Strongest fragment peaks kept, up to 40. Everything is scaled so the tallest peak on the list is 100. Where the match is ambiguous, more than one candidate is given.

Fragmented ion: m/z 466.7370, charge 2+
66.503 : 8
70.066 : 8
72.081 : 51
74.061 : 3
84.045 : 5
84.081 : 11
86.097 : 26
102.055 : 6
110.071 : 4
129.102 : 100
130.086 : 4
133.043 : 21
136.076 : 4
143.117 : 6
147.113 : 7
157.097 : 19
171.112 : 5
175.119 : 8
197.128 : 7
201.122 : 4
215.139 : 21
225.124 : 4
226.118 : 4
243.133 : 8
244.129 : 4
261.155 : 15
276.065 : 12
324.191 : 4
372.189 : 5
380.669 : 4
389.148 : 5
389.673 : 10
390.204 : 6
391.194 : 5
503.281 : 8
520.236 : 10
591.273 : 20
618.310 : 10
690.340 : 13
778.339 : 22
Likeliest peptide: EIVAETDR 0.99
Formula: C38H65N11O16 | Explained intensity: 37% | Bond coverage: 5 of 7 | Organism: Giardia intestinalis | Measured neutral mass: 931.459 Da
Ion assignments:
  72.081 immonium V
  86.097 immonium L/I
  215.139 a2
  591.273 y5
  690.340 y6
  520.236 y4
  175.119 y1
  243.133 b2
  102.055 a1
  391.194 y3
  84.045 immonium E-H2O
  324.191 b3-H2O
  225.124 b2-H2O
  74.061 immonium T

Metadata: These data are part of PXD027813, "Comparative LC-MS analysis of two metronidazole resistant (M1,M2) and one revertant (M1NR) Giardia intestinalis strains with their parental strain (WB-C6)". This one is from Giardia lamblia ATCC 50803. Sample conditions: material: trophozoite cells; medium: TYI-S-33; strain: WB-C6; genotype: parental, metronidazole sensitive. Protein cleavage by trypsin. Run on Q Exactive Plus, fragmented with HCD.